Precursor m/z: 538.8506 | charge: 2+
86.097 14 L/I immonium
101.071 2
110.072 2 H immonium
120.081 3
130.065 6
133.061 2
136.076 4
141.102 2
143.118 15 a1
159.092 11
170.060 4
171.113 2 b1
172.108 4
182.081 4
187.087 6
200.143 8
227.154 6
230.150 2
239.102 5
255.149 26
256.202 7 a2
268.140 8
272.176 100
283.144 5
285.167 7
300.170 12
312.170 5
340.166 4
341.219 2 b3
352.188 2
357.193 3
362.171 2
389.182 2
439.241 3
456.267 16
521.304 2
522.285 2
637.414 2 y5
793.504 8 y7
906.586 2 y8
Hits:
* [+57.0215]-ILGVLVHLR (possible)
Measured neutral mass: 1075.687 Da

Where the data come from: Digestion protease: trypsin. The measurements used Q Exactive as the mass spectrometer and HCD for fragmentation.